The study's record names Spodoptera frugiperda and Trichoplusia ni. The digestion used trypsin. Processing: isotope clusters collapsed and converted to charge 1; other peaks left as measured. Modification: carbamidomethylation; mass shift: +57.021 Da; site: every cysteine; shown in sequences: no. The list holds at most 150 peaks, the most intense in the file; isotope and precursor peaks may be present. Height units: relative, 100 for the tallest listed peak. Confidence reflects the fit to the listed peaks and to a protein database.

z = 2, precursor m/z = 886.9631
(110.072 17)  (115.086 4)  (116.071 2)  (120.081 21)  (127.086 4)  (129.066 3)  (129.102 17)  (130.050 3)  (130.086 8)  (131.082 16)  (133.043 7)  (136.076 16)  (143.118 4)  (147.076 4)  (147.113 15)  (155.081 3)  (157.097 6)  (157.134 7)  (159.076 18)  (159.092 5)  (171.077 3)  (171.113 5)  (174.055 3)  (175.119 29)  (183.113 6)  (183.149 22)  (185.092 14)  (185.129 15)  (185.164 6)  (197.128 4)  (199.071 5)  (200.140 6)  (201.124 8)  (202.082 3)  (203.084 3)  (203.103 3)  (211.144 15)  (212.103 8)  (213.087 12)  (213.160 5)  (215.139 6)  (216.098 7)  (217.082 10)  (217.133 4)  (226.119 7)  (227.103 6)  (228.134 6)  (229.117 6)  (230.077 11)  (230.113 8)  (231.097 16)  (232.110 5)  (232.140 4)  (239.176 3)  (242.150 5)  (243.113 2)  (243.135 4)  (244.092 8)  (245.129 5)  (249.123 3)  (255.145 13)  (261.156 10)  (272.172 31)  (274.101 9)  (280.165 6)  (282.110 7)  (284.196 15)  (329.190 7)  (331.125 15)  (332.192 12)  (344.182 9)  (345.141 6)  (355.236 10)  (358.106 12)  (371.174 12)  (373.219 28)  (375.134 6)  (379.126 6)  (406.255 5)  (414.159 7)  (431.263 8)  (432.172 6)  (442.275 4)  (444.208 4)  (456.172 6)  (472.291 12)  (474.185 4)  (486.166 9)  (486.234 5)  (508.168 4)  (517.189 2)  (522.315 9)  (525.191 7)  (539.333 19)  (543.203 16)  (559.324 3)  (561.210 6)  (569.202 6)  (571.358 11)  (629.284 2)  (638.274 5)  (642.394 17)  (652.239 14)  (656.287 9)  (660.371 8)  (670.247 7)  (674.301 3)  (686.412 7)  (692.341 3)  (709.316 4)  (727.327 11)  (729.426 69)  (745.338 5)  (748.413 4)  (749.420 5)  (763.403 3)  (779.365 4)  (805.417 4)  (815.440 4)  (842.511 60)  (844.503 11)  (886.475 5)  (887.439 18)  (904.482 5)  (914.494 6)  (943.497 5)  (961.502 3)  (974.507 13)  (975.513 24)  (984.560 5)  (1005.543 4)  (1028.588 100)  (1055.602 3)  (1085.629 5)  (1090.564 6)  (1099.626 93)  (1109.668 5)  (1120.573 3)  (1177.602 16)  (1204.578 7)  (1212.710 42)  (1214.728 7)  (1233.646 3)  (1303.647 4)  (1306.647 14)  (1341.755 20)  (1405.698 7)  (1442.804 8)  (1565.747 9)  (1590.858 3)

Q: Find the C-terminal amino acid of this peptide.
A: R (arginine).

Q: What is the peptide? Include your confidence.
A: SAGDTELAWLSAVVTPR
P(correct): 99%

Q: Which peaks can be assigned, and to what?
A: 129.066 -> internal AG | 131.082 -> a2 | 143.118 -> internal AV-CO | 157.134 -> internal LA-CO | 159.076 -> b2 | 159.092 -> W immonium | 171.113 -> internal AV | 175.119 -> y1 | 183.113 -> internal LS-H2O | 185.129 -> internal LA | 199.071 -> internal DT-H2O | 201.124 -> internal LS | 203.103 -> internal TE-CO | 213.087 -> internal TE-H2O | 215.139 -> internal EL-CO | 216.098 -> b3 | 217.082 -> internal DT | 231.097 -> internal TE | 243.135 -> internal EL | 244.092 -> internal AGD | 255.145 -> y2-NH3 | 272.172 -> y2 | 331.125 -> b4 | 344.182 -> internal TEL | 345.141 -> internal AGDT | 373.219 -> y3 | 414.159 -> b5-H2O | 432.172 -> b5 | 472.291 -> y4 | 543.203 -> b6-H2O | 561.210 -> b6 | 571.358 -> y5 | 642.394 -> y6 | 656.287 -> b7-H2O | 674.301 -> b7 | 727.327 -> b8-H2O | 729.426 -> y7 | 745.338 -> b8 | 842.511 -> y8 | 1028.588 -> y9 | 1099.626 -> y10 | 1212.710 -> y11 | 1341.755 -> y12 | 1442.804 -> y13

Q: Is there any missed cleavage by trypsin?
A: No.

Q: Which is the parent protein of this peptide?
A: Cleavage and polyadenylation specificity factor subunit 2 (LOC118275421, A0A9R0DDK4, Spodoptera frugiperda), residues 612 to 628 (shared; other genes: 1).

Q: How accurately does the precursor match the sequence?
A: The theoretical m/z is 886.9625, which gives an error of +0.7 ppm.